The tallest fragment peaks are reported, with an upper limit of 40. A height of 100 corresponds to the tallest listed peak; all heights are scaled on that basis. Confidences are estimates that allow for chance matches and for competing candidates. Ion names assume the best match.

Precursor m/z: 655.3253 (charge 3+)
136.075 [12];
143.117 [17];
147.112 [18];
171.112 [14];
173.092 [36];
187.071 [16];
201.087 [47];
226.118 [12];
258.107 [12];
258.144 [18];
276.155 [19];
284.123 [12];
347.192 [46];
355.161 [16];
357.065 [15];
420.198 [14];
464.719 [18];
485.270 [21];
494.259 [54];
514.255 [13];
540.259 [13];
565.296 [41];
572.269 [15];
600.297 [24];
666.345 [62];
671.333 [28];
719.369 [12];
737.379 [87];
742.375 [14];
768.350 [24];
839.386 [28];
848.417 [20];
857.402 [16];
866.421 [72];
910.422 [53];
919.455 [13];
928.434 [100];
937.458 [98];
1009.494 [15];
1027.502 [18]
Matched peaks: 147.112 y_1 | 276.155 y_2 | 347.192 y_3 | 494.259 y_4 | 565.296 y_5 | 666.345 y_6 | 737.379 y_7 | 866.421 y_8 | 937.458 y_9 | 187.071 b_2 | 258.107 b_3 | 572.269 b_6 | 671.333 b_7 | 857.402 b_9 | 928.434 b_10 | 464.719 b_10++ | 1027.502 b_11 | 514.255 b_11++ | 258.144 y_2-H2O | 719.369 y_7-H2O | 848.417 y_8-H2O | 919.455 y_9-H2O | 768.350 b_8-H2O | 839.386 b_9-H2O | 420.198 b_9-H2O++ | 910.422 b_10-H2O | 1009.494 b_11-H2O | 143.117 internal AV-CO | 171.112 internal AV | 173.092 internal AT | 201.087 internal AE
Ranked matches:
  EGAADKVDAAVAEATAFAEK	0.99
Modifications: none
Molecular formula: C84H134N22O32
Theoretical neutral mass: 1962.9535 Da
Explained intensity: 88%
Bonds covered: 15 of 19
Source protein: Alanine--tRNA ligase (TGGT1_219540, S7WHV1)
Observed mass: 1962.954 Da

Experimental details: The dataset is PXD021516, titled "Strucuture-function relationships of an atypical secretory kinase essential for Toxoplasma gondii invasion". Organism: Toxoplasma gondii GT1. Proteins were cut into peptides with trypsin. The mass spectrometer was Q Exactive Plus.